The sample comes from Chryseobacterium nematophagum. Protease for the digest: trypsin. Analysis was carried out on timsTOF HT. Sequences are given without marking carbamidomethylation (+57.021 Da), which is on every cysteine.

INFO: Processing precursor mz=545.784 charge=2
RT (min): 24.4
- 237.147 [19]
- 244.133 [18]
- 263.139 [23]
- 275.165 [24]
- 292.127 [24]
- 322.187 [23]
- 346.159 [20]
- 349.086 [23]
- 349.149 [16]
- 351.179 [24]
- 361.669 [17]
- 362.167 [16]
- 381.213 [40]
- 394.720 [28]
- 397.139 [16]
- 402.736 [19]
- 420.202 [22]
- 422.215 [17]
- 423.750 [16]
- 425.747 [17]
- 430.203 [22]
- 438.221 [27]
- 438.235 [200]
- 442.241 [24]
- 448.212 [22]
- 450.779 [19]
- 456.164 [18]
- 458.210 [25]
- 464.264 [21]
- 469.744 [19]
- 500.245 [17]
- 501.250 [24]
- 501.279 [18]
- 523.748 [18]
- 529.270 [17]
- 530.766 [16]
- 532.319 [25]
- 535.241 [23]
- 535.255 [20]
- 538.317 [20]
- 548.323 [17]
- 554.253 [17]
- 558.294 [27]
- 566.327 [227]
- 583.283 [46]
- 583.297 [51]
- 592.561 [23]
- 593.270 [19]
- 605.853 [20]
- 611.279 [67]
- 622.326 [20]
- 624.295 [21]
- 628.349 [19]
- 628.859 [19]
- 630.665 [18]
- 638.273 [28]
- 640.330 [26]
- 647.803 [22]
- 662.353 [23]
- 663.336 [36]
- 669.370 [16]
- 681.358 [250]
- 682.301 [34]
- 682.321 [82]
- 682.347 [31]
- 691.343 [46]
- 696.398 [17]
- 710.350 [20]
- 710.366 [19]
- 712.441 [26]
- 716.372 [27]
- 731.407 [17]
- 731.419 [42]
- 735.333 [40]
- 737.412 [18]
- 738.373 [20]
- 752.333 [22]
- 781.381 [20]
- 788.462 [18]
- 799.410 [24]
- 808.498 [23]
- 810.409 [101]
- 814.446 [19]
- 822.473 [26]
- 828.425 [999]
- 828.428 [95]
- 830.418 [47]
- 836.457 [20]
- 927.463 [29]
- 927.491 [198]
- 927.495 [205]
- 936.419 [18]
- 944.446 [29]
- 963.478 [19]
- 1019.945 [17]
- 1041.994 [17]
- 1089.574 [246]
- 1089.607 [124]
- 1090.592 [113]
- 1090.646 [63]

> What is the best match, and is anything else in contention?
YVFDKGYAK, almost certain, 99%

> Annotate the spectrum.
- 381.213: y3
- 438.235: y4
- 566.327: y5
- 681.358: y6
- 828.425: y7
- 927.495: y8
- 263.139: b2
- 710.350: b6
- 944.446: b8
- 810.409: y7-H2O
- 292.127: internal GYA

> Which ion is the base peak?
At m/z 828.425: y7, corresponding to the last 7 residues (FDKGYAK), charge 1+.

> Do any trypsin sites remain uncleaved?
1 found, after K5.

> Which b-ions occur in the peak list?
b2, b6 and b8.

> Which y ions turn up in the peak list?
y3, y4, y5, y6, y7 and y8.